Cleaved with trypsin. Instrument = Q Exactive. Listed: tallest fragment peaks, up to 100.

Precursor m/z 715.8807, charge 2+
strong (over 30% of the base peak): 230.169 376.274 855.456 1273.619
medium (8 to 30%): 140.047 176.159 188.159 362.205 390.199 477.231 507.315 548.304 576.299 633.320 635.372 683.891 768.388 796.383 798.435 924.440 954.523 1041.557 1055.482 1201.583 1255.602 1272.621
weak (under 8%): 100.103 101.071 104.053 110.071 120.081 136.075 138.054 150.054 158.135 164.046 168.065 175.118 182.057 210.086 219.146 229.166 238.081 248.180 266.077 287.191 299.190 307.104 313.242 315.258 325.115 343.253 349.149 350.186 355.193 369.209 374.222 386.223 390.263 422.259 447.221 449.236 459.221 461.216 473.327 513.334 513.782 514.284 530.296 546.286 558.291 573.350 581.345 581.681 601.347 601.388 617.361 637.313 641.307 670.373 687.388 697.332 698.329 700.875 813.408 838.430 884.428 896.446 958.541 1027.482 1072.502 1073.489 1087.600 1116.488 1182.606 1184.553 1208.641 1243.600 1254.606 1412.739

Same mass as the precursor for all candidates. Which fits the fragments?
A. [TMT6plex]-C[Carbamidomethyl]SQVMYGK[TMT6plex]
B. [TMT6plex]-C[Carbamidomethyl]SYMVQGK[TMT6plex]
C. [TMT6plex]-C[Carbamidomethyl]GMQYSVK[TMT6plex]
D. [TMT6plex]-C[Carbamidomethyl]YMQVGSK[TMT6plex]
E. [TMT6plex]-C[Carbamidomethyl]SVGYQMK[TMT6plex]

(E)

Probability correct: 0.99
What each peak is: 101.071 -> imm Q; 104.053 -> imm M; 136.075 -> imm Y; 230.169 -> whole tag; 349.149 -> int. GYQ; 362.205 -> a1; 376.274 -> y1; 390.199 -> b1; 449.236 -> a2; 459.221 -> b2-H2O; 477.231 -> b2; 507.315 -> y2; 548.304 -> a3; 558.291 -> b3-H2O; 576.299 -> b3; 617.361 -> y3-H2O; 633.320 -> b4; 635.372 -> y3; 768.388 -> a5; 796.383 -> b5; 798.435 -> y4; 838.430 -> y5-NH3; 855.456 -> y5; 896.446 -> a6; 924.440 -> b6; 954.523 -> y6; 1027.482 -> a7; 1041.557 -> y7; 1055.482 -> b7